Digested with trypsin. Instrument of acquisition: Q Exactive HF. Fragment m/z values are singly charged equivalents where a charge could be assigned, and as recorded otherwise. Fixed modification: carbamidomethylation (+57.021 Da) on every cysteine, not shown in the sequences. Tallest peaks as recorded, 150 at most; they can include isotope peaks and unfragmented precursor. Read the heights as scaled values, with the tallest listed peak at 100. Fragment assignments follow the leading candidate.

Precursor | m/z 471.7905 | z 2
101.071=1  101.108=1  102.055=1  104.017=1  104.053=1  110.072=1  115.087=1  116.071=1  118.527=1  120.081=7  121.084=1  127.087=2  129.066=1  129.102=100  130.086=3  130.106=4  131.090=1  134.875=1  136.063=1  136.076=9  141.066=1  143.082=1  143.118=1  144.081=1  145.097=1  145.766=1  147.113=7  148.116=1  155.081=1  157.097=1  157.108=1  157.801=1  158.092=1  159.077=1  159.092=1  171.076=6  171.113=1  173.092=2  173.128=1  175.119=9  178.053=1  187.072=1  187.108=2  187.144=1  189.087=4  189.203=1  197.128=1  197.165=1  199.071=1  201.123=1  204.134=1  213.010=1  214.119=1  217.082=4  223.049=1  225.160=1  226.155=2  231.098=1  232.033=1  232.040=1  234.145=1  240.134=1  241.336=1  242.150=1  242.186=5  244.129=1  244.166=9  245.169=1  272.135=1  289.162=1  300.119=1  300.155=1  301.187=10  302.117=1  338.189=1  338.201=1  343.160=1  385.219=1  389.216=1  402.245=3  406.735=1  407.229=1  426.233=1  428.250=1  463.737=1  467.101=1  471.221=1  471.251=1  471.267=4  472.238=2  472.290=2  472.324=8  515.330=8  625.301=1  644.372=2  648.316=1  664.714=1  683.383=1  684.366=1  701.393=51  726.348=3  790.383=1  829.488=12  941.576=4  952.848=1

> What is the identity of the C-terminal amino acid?
R, arginine.

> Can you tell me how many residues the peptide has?
8 residues long.

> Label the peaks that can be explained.
immonium K at 101.11 | immonium E at 102.06 | y1-18 at 157.11 | y1-17 at 158.09 | y1 at 175.12 | b2-17 at 225.16 | b2 at 242.19 | y2-17 at 272.14 | y2 at 289.16 | internal GEI at 300.16 | y3-17 at 385.22 | y3 at 402.25 | y7-17^2 at 406.74 | b4 at 428.25 | y4 at 515.33 | y5 at 644.37 | y6-18 at 683.38 | y6-17 at 684.37 | y6 at 701.39 | y7 at 829.49

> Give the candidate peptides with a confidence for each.
LKGEILNR - 99%

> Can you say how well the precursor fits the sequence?
Error in ppm: +0.7 (calculated m/z 471.7902).

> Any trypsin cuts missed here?
Number missed: 1, directly after K2.

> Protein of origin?
Mitochondrial tRNA methylthiotransferase CDK5RAP1 (Cdk5rap1, Q8BTW8), residues 187 to 194.